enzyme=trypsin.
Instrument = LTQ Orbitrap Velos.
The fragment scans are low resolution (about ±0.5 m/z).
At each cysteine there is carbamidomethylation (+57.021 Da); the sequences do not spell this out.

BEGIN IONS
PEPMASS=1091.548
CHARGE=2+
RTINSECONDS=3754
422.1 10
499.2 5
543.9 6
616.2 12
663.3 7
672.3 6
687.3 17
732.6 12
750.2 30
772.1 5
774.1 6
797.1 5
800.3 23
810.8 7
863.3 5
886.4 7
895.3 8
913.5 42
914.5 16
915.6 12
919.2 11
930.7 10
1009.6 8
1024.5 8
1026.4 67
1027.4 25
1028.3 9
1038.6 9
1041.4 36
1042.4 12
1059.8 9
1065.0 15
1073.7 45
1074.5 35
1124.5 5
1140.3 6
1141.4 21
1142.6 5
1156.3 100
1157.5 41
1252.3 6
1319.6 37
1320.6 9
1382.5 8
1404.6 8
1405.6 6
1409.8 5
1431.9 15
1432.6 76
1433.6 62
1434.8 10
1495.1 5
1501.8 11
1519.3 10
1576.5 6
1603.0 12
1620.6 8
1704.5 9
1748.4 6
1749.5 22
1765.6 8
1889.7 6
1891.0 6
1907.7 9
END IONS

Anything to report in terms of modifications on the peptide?
None to report.

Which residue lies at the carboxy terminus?
E, that is, glutamate.

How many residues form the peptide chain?
Peptide length = 19 residues.

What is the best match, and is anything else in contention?
RMEAQALLQDYISTQSAKE (almost certain)

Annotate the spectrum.
1156.3 b10
1432.6 b12
1026.4 y9
1433.6 b12 isotope
913.5 b8
1157.5 b10 isotope
1319.6 b11
1041.4 b9
750.2 y7
1027.4 y9 isotope
800.3 b7
1141.4 y10
687.3 b6
914.5 b8 isotope
616.2 b5
1042.4 b9 isotope
1501.8 b13-H2O
1320.6 b11 isotope
1620.6 b14
1382.5 y12
895.3 b8-H2O
1024.5 b9-NH3
1404.6 a12
663.3 y6
810.8 b14^2
1889.7 b17-NH3
1124.5 y10-NH3
863.3 y8
1142.6 y10 isotope

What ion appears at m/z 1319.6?
The ion b11 accounts for m/z 1319.6: the first 11 residues (RMEAQALLQDY), charge 1+.

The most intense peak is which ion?
At m/z 1156.3 the ion is b10, which denotes the first 10 residues (RMEAQALLQD), charge 1+.

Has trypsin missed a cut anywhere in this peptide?
No cut occurred after R1 and K18, so the count is 2.